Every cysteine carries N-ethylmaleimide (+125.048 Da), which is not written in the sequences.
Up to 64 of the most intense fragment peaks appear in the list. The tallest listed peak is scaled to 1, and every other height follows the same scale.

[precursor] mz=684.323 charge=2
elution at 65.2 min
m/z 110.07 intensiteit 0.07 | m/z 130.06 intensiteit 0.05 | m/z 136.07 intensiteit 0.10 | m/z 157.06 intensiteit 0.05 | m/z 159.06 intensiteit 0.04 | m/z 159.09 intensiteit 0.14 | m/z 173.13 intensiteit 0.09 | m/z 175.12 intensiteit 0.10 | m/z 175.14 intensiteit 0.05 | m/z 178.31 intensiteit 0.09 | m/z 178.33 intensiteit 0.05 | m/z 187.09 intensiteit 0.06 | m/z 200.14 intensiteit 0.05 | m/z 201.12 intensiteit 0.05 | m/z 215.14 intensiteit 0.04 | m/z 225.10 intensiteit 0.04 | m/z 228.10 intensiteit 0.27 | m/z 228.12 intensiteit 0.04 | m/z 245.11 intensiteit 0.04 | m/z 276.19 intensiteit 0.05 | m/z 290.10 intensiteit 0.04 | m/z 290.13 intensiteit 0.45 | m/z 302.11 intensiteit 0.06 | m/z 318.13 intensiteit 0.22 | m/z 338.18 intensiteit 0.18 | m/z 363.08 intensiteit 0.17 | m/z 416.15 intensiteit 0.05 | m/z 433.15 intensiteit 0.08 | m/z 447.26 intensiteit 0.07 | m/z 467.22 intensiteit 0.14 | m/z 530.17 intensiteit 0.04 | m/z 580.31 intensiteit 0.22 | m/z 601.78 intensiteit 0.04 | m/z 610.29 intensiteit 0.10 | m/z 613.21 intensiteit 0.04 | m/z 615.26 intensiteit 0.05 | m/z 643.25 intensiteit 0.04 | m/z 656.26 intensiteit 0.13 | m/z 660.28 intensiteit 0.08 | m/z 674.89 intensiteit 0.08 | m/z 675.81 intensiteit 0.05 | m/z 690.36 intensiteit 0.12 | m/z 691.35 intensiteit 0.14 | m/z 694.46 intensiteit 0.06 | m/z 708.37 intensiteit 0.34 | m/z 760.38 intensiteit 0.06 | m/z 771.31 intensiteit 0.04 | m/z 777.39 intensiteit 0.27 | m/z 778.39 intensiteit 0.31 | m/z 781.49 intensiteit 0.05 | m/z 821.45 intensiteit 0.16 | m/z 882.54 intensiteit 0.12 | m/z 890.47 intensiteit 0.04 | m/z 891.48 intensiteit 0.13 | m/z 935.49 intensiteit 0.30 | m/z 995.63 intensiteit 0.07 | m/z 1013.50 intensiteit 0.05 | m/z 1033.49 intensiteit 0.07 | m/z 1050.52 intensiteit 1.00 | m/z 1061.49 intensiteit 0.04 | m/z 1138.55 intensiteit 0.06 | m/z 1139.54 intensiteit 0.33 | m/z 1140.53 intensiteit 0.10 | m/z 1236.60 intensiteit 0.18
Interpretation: MWDNLQIEYR, 0.99
Chemical formula: C61H90N16O18S
Matched intensity: 54%
Bond coverage: 9 of 9
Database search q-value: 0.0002
Measured neutral mass: 1366.631 Da
Order not shown by the fragments: none
Interpreted peaks:
m/z 110.07 intensiteit 0.07 "?" | m/z 130.06 intensiteit 0.05 "?" | m/z 136.07 intensiteit 0.10 "immonium Y" | m/z 157.06 intensiteit 0.05 "?" | m/z 159.06 intensiteit 0.04 "?" | m/z 159.09 intensiteit 0.14 "immonium W" | m/z 173.13 intensiteit 0.09 "?" | m/z 175.12 intensiteit 0.10 "y1" | m/z 175.14 intensiteit 0.05 "?" | m/z 178.31 intensiteit 0.09 "?" | m/z 178.33 intensiteit 0.05 "?" | m/z 187.09 intensiteit 0.06 "?" | m/z 200.14 intensiteit 0.05 "?" | m/z 201.12 intensiteit 0.05 "?" | m/z 215.14 intensiteit 0.04 "?" | m/z 225.10 intensiteit 0.04 "?" | m/z 228.10 intensiteit 0.27 "?" | m/z 228.12 intensiteit 0.04 "?" | m/z 245.11 intensiteit 0.04 "?" | m/z 276.19 intensiteit 0.05 "?" | m/z 290.10 intensiteit 0.04 "?" | m/z 290.13 intensiteit 0.45 "a2" | m/z 302.11 intensiteit 0.06 "internal WD" | m/z 318.13 intensiteit 0.22 "b2" | m/z 338.18 intensiteit 0.18 "y2" | m/z 363.08 intensiteit 0.17 "?" | m/z 416.15 intensiteit 0.05 "internal WDN" | m/z 433.15 intensiteit 0.08 "b3" | m/z 447.26 intensiteit 0.07 "?" | m/z 467.22 intensiteit 0.14 "y3" | m/z 530.17 intensiteit 0.04 "b4-17" | m/z 580.31 intensiteit 0.22 "y4" | m/z 601.78 intensiteit 0.04 "?" | m/z 610.29 intensiteit 0.10 "y9-17^2+" | m/z 613.21 intensiteit 0.04 "?" | m/z 615.26 intensiteit 0.05 "?" | m/z 643.25 intensiteit 0.04 "b5-17" | m/z 656.26 intensiteit 0.13 "?" | m/z 660.28 intensiteit 0.08 "b5" | m/z 674.89 intensiteit 0.08 "?" | m/z 675.81 intensiteit 0.05 "prec-17^2+" | m/z 690.36 intensiteit 0.12 "y5-18" | m/z 691.35 intensiteit 0.14 "?" | m/z 694.46 intensiteit 0.06 "?" | m/z 708.37 intensiteit 0.34 "y5" | m/z 760.38 intensiteit 0.06 "?" | m/z 771.31 intensiteit 0.04 "b6-17" | m/z 777.39 intensiteit 0.27 "?" | m/z 778.39 intensiteit 0.31 "?" | m/z 781.49 intensiteit 0.05 "?" | m/z 821.45 intensiteit 0.16 "y6" | m/z 882.54 intensiteit 0.12 "?" | m/z 890.47 intensiteit 0.04 "?" | m/z 891.48 intensiteit 0.13 "?" | m/z 935.49 intensiteit 0.30 "y7" | m/z 995.63 intensiteit 0.07 "?" | m/z 1013.50 intensiteit 0.05 "?" | m/z 1033.49 intensiteit 0.07 "y8-17" | m/z 1050.52 intensiteit 1.00 "y8" | m/z 1061.49 intensiteit 0.04 "?" | m/z 1138.55 intensiteit 0.06 "?" | m/z 1139.54 intensiteit 0.33 "?" | m/z 1140.53 intensiteit 0.10 "?" | m/z 1236.60 intensiteit 0.18 "y9"

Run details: Species in the dataset: Yarrowia lipolytica and Rhodotorula toruloides. Cryomilled cells lysed in SDS, reduced, NEM-alkylated, methanol-chloroform precipitated, UPS2 spiked, LysC/trypsin digested, medium-pH reverse-phase fractionated into 24 fractions; label-free DDA on nLC-1200 with Orbitrap Fusion Lumos, 90-min gradient. Experimental condition: strain: IFO0880; material: cells; method: label-free data-dependent acquisition, Orbitrap Fusion Lumos. The proteins underwent trypsin digestion. Ions fragmented via HCD.